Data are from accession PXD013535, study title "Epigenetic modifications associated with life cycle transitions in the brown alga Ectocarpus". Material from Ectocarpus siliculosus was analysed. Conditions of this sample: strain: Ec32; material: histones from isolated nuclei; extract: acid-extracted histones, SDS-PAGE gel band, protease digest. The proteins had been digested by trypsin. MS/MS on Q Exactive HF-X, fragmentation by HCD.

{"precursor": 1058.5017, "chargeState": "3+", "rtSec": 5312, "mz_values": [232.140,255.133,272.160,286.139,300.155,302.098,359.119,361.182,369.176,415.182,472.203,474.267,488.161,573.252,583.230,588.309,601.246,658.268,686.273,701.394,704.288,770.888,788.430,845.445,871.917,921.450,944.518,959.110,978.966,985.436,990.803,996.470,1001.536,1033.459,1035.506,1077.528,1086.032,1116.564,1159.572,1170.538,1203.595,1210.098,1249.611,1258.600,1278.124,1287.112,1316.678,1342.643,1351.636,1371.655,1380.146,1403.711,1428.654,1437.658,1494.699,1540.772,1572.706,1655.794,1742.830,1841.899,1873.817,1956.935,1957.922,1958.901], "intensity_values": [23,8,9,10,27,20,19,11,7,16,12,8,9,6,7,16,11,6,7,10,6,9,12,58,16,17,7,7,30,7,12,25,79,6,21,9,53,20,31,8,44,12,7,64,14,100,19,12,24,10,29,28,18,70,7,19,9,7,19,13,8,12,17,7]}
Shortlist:
1) DALN(+0.98)GEGPTFTIDVSDHSLSDGVGSLNLEGR (confidence 99%)
Formula: C133H209N37O53 | Monoisotopic mass: 3172.4796 Da | Intensity explained: 76% | Bond coverage: 27 of 30 | Protein match: Adhesin domain-containing protein (Esi_0024_0144, D8LJ91) | Position in protein: 47-77 | Species: Ectocarpus siliculosus | Neutral mass: 3172.483 Da
Explained peaks: 232.140 y2, 272.160 a3, 286.139 internal-LN(+0.98)G, 300.155 b3, 302.098 internal-N(+0.98)GE, 359.119 internal-N(+0.98)GEG, 361.182 y3, 415.182 b4, 472.203 b5, 474.267 y4, 573.252 a6, 583.230 b6-H2O, 588.309 y5, 601.246 b6, 658.268 b7, 701.394 y6, 770.888 y15(2+), 788.430 y7, 845.445 y8, 871.917 y17(2+), 921.450 y18(2+), 944.518 y9, 978.966 y19(2+), 1001.536 y10, 1035.506 y20(2+), 1077.528 y21-NH3(2+), 1086.032 y21(2+), 1116.564 y11, 1159.572 y22(2+), 1203.595 y12, 1210.098 y23(2+), 1249.611 y24-H2O(2+), 1278.124 y25-H2O(2+), 1316.678 y13, 1342.643 y26-H2O(2+), 1351.636 y26(2+), 1371.655 y27-NH3(2+), 1380.146 y27(2+), 1403.711 y14, 1428.654 y28-H2O(2+), 1437.658 y28(2+), 1540.772 y15, 1655.794 y16, 1742.830 y17, 1841.899 y18, 1956.935 y19, 1957.922 y19+i